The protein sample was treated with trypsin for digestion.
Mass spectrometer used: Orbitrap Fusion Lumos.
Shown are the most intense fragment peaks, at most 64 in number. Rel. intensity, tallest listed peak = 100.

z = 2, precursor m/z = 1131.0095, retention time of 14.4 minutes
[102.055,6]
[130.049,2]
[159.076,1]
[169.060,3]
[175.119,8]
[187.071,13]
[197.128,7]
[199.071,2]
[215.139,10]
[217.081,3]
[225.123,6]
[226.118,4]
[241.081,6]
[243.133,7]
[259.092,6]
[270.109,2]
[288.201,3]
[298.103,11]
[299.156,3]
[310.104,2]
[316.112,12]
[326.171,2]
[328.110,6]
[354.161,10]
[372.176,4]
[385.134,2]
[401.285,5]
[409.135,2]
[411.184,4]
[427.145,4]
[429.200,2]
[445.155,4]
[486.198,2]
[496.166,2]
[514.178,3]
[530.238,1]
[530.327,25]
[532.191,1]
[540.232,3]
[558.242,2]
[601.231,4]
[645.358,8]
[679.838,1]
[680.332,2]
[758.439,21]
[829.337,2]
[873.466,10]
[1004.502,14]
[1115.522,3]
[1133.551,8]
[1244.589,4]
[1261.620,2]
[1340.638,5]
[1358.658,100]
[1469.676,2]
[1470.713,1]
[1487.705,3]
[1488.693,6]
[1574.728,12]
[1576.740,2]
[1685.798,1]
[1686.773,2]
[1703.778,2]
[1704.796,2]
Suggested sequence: ELEGEESEPQEMDIDEILR
Confidence: 0.60
Other contenders: EIEGEESEPQEMDIDEILR (0.35)
Fragment ions (best match):
175.119  y1
288.201  y2
401.285  y3
530.327  y4
645.358  y5
758.439  y6
873.466  y7
1004.502  y8
1133.551  y9
1261.620  y10
1358.658  y11
679.838  y11 2+
1487.705  y12
1574.728  y13
1703.778  y14
243.133  b2
372.176  b3
429.200  b4
558.242  b5
1115.522  y9-H2O
1244.589  y10-NH3
1340.638  y11-H2O
1469.676  y12-H2O
1685.798  y14-H2O
1686.773  y14-NH3
225.123  b2-H2O
354.161  b3-H2O
411.184  b4-H2O
540.232  b5-H2O
102.055  a1
215.139  a2
159.076  internal EG-CO
169.060  internal EG-H2O
187.071  internal EG
199.071  internal ES-H2O
217.081  internal ES
226.118  internal PQ
241.081  internal EE-H2O
259.092  internal EE
298.103  internal EGE-H2O
316.112  internal EGE
445.155  internal EGEE
486.198  internal PQEM
601.231  internal PQEMD